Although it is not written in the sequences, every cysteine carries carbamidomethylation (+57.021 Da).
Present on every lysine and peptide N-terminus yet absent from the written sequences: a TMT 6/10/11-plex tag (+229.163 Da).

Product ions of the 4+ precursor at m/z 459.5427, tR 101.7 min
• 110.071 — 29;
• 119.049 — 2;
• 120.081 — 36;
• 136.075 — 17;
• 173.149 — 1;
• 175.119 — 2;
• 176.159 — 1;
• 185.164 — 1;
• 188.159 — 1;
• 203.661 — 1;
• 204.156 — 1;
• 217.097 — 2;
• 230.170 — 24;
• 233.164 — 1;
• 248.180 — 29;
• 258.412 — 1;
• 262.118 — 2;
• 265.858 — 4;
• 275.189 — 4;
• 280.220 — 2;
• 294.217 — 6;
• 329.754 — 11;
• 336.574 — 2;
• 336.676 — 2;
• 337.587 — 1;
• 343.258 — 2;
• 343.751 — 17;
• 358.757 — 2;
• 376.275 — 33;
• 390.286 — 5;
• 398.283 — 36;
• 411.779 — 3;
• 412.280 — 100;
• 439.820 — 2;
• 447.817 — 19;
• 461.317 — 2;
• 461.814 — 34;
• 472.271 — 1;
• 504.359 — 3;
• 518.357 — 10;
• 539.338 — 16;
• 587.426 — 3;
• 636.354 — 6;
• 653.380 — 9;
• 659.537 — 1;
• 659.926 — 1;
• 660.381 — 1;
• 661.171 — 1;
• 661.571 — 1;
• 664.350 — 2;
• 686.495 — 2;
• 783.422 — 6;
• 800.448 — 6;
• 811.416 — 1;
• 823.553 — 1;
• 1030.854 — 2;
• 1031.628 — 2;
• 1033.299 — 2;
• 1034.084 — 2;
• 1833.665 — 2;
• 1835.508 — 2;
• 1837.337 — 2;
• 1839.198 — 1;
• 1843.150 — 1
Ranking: {"KVHVIFNYK": "99%"}
Modified residues: only the fixed ones
Molecular formula: C80[13C]12H146N17[15N]3O18
Mass error: -1.1 ppm
From protein: Calreticulin (Calr, P14211)
Protein's organism: Mus musculus
Precursor neutral mass: 1834.142 Da
Stretches of unproven order: none
Peaks accounted for: 376.28: y1, 539.34: y2, 653.38: y3, 800.45: y4, 587.43: b1, 294.22: b1(2+), 686.50: b2, 343.75: b2(2+), 823.55: b3, 412.28: b3(2+), 275.19: b3(3+), 461.81: b4(2+), 518.36: b5(2+), 636.35: y3-NH3, 783.42: y4-NH3, 262.12: internal FN, 110.07: H immonium, 120.08: F immonium, 136.08: Y immonium, 230.17: cleaved tag

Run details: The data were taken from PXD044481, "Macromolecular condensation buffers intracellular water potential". The sample was prepared from Mus musculus. Recorded for this sample: material: primary lung fibroblasts; tmt channels: control, hypoosmotic, hyperosmotic, low temperature, high temperature (duplicates) mixed in one run. Proteins were cut into peptides with trypsin. Fragmentation was carried out by HCD, with Q Exactive as the instrument.